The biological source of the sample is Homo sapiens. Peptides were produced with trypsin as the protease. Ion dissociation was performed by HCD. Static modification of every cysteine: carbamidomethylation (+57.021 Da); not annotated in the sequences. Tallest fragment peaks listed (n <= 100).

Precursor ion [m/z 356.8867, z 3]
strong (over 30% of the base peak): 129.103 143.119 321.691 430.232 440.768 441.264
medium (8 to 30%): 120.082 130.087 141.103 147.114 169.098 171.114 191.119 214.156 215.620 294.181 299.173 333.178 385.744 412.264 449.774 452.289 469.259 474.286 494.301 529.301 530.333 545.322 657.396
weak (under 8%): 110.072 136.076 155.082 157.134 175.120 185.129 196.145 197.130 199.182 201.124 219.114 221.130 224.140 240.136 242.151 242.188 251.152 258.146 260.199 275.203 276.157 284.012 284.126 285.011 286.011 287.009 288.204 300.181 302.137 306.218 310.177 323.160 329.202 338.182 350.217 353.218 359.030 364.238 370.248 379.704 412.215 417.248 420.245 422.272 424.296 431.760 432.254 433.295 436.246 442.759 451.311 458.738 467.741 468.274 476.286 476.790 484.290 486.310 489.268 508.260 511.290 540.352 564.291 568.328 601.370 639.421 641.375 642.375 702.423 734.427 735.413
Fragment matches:
* 147.114 = y1+
* 276.157 = y2+
* 333.178 = y3+
* 430.232 = y4+
* 215.620 = y4++
* 529.301 = y5+
* 657.396 = y6+
* 329.202 = y6++
* 385.744 = y7++
* 449.774 = y8++
* 171.114 = b2+
* 299.173 = b3+
* 540.352 = b5+
* 639.421 = b6+
* 129.103 = y1-H2O+
* 130.087 = y1-NH3+
* 258.146 = y2-H2O+
* 511.290 = y5-H2O+
* 440.768 = y8-H2O++
* 441.264 = y8-NH3++
* 143.119 = a2+
* 155.082 = internal PG
* 197.130 = internal VP
* 214.156 = internal IQ-CO
* 242.151 = internal IQ
* 242.188 = internal IK
* 284.126 = internal PGE
* 370.248 = internal QIK
Proposed sequence: GIQIKVPGEK
Estimated probability: 99%
PTMs: none; Source protein: tRNA (guanine(26)-N(2))-dimethyltransferase (TRMT1, Q9NXH9); Taxon: Homo sapiens; Measured neutral mass: 1067.638 Da; Order not fixed by the main ion series: G1-I2